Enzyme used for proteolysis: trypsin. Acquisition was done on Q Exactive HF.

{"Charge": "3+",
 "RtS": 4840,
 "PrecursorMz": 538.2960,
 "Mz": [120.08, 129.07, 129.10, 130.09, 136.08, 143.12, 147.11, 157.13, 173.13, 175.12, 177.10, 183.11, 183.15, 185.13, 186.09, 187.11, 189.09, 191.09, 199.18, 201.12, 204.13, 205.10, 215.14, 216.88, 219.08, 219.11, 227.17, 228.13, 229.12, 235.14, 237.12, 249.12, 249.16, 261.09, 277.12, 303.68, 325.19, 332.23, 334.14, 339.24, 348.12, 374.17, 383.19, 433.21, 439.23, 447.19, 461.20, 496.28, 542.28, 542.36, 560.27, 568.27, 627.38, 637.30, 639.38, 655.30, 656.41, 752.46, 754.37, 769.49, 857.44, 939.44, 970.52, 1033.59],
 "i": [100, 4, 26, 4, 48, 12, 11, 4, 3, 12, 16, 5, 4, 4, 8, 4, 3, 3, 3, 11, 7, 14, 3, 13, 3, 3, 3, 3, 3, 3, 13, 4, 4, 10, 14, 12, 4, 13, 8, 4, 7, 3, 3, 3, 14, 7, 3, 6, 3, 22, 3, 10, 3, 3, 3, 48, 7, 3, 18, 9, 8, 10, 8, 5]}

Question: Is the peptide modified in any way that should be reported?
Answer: No, none to report.

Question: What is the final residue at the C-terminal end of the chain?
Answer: It is lysine (K).

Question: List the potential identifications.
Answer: FGFEVTYLNPIKGK
Match confidence: 99%
Other possibilities: nothing close

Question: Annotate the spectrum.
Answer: immonium F at 120.08, y1-H2O at 129.10, y1-NH3 at 130.09, immonium Y at 136.08, y1 at 147.11, int. VT-CO at 173.13, a2 at 177.10, int. VT-H2O at 183.11, y2-NH3 at 187.11, int. VT at 201.12, y2 at 204.13, b2 at 205.10, int. LN at 228.13, int. EV at 229.12, int. FE-CO at 249.12, int. FE at 277.12, int. LNP at 325.19, y3 at 332.23, int. GFE at 334.14, int. PIK at 339.24, y5 at 542.36, y6-NH3 at 639.38, y6 at 656.41, y7-NH3 at 752.46, y7 at 769.49, y9 at 1033.59
Likely co-fragmented peptide: VSMEILGQVSETYR [z=3] - y1 at 175.12, y3 at 439.23, b4 at 447.19, y4 at 568.27, y5 at 655.30, y6 at 754.37